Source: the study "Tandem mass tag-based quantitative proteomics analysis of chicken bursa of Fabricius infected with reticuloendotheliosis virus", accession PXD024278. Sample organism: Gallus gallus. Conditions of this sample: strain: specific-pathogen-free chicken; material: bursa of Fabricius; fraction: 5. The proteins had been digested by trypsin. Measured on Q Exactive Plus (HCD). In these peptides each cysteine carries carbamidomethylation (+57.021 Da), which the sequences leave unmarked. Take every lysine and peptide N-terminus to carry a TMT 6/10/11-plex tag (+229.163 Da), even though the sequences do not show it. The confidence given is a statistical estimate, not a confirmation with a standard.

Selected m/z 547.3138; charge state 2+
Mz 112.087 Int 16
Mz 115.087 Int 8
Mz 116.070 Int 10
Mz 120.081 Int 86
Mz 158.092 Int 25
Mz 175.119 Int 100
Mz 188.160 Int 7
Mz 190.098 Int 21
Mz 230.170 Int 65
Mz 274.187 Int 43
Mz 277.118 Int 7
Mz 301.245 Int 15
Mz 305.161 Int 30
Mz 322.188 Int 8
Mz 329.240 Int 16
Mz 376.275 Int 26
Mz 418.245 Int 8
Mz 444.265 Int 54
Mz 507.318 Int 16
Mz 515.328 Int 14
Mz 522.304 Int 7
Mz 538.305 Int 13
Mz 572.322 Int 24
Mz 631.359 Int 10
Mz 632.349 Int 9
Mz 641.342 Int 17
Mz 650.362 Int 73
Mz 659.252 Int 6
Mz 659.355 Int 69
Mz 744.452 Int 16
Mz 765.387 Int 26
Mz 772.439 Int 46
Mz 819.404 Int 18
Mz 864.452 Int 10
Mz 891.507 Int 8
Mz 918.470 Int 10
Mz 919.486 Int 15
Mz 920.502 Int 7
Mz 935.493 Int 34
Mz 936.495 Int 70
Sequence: VDQSLFR
Match probability: 99%
Not ruled out: none in contention
PTMs: only the fixed ones
Theoretical neutral mass: 1092.6130 Da
Error: -0.0 ppm
Explained intensity: 67%
Source protein: N-acetyl-D-glucosamine kinase (LOC107051359, A0A8V0Z0D1)
Protein's organism: Gallus gallus
Ion assignments:
m/z 175.119: y1
m/z 322.188: y2
m/z 522.304: y4
m/z 650.362: y5
m/z 765.387: y6
m/z 329.240: b1
m/z 444.265: b2
m/z 572.322: b3
m/z 659.355: b4
m/z 772.439: b5
m/z 158.092: y1-NH3
m/z 305.161: y2-NH3
m/z 418.245: y3-NH3
m/z 632.349: y5-H2O
m/z 641.342: b4-H2O
m/z 301.245: a1
m/z 631.359: a4
m/z 538.305: precursor-H2O++
m/z 112.087: immonium R-NH3
m/z 120.081: immonium F
m/z 230.170: intact tag